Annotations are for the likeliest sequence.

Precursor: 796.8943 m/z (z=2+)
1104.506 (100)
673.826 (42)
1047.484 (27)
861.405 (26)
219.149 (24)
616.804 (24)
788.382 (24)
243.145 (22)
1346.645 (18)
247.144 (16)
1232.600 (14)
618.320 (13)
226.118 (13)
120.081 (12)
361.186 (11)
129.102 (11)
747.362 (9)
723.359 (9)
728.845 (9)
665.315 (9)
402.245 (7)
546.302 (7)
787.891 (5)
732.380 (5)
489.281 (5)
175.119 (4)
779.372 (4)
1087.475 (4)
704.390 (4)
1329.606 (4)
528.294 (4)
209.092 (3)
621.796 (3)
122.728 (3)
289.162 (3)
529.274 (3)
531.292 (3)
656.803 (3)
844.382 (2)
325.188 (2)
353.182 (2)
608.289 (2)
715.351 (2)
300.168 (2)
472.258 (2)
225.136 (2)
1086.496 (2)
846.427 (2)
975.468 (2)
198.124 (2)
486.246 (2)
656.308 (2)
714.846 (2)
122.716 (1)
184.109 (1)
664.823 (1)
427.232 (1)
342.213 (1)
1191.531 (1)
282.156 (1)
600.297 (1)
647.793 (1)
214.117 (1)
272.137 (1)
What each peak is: 175.119 is y1; 289.162 is y2; 402.245 is y3; 531.292 is y4; 618.320 is y5; 747.362 is y6; 861.405 is y7; 1047.484 is y8; 1104.506 is y9; 1232.600 is y10; 616.804 is y10²⁺; 1346.645 is y11; 673.826 is y11²⁺; 723.359 is y12²⁺; 247.144 is b2; 361.186 is b3; 489.281 is b4; 546.302 is b5; 732.380 is b6; 846.427 is b7; 975.468 is b8; 272.137 is y2-NH3; 844.382 is y7-NH3; 1086.496 is y9-H2O; 1087.475 is y9-NH3; 608.289 is y10-NH3²⁺; 1329.606 is y11-NH3; 664.823 is y11-H2O²⁺; 665.315 is y11-NH3²⁺; 714.846 is y12-NH3²⁺; 472.258 is b4-NH3; 528.294 is b5-H2O; 529.274 is b5-NH3; 715.351 is b6-NH3; 219.149 is a2; 704.390 is a6; 787.891 is precursor-H2O²⁺; 788.382 is precursor-NH3²⁺; 214.117 is VN internal; 243.145 is NK internal; 300.168 is NKG internal; 342.213 is VNK internal; 486.246 is NKGW internal; 120.081 is immonium F
Proposed peptides:
1. FVNKGWNESELNR: 99%
Theoretical neutral mass: 1591.7743 Da
Precursor error: -0.2 ppm
Share of listed intensity explained: 88%
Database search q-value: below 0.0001
From protein: PA14 domain-containing protein (Amuc_1246, B2URI6)
Position in protein: 180-192
Neutral mass: 1591.774 Da
Order not fixed by the main ion series: none

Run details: organism=Akkermansia muciniphila ATCC BAA-835. Sample details: strain: MucT (ATCC BAA-835); material: cells; medium: basal medium; treatment: vehicle control; time: 21 h. The protease used was trypsin. For these measurements the instrument was Orbitrap Exploris 480 and fragmentation was done by HCD.